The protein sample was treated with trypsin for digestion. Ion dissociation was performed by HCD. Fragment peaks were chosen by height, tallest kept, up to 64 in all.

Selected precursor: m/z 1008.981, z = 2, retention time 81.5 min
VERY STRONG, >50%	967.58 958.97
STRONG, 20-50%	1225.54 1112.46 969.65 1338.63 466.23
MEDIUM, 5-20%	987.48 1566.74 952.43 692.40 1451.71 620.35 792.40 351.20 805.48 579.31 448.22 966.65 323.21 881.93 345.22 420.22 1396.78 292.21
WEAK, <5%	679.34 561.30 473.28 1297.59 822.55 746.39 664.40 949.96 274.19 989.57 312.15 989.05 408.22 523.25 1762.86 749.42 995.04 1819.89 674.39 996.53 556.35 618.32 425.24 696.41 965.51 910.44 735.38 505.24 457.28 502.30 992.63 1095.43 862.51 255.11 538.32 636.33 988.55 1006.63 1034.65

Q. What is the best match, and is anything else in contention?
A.
1) [+43.0058]-GPGPVDLLLC[+57.0215]C[+57.0215]GDFQAVR (99%)

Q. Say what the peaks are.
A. y_2 274.19, y_3 345.22, y_4 473.28, y_5 620.35, y_6 735.38, y_7 792.40, y_8 952.43, y_9 1112.46, y_10 1225.54, y_11 1338.63, y_12 1451.71, y_13 1566.74, y_15 1762.86, y_15(2+) 881.93, y_16 1819.89, y_16(2+) 910.44, y_17(2+) 958.97, b_3 255.11, b_7 679.34, y_9-17 1095.43, y_17-18(2+) 949.96, internal-PVD 312.15, internal-PGPV 351.20, internal-PVDL 425.24, internal-PGPVD 466.23, internal-PVDLL 538.32, internal-PGPVDL 579.31

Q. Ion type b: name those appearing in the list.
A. b3 and b7.